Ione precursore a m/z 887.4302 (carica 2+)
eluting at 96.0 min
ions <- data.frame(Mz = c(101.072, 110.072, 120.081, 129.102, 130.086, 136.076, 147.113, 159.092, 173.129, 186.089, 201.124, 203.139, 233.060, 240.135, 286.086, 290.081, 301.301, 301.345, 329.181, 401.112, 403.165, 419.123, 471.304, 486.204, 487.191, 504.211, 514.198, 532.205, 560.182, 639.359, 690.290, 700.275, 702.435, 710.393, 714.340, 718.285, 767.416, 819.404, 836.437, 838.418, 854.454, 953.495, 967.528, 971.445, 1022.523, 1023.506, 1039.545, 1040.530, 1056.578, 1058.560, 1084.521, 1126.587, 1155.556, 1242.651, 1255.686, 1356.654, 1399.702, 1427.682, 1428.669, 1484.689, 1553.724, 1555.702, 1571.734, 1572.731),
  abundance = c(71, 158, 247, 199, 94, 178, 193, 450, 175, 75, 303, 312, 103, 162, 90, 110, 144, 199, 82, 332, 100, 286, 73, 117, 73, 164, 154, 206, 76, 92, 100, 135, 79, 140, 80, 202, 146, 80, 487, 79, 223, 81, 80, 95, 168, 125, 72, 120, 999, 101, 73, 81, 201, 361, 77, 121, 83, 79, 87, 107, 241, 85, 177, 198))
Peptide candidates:
#1 ECADLWPRIASNAGSIA: very high
Mass error: -3.2 ppm
Explained intensity: 59%
Backbone bonds with an ion: 11 of 16
Peaks accounted for: 203.139 (y2+), 1056.578 (y11+), 1242.651 (y12+), 233.060 (b2+), 419.123 (b4+), 532.205 (b5+), 718.285 (b6+), 971.445 (b8+), 1084.521 (b9+), 1155.556 (b10+), 1356.654 (b12+), 1427.682 (b13+), 714.340 (b13++), 1484.689 (b14+), 1571.734 (b15+), 329.181 (y4-H2O+), 1039.545 (y11-NH3+), 286.086 (b3-H2O+), 401.112 (b4-H2O+), 514.198 (b5-H2O+), 700.275 (b6-H2O+), 1553.724 (b15-H2O+), 504.211 (a5+), 690.290 (a6+), 173.129 (SI-CO internal), 186.089 (NA internal), 201.124 (SI internal), 290.081 (CAD internal), 403.165 (CADL internal), 639.359 (PRIASN internal), 159.092 (imm(W)), 1572.731 (b15+ 13C)

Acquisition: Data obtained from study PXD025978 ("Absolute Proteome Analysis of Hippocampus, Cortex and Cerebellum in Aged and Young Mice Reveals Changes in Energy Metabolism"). This one is from Mus musculus. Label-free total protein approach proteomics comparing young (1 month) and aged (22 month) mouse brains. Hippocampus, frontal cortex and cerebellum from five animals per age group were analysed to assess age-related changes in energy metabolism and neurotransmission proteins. Experimental condition: strain: C57BL/10J; extract: SDS lysate, MED FASP LysC and trypsin digest. For digestion, trypsin was used. Acquisition: HCD on Q Exactive HF.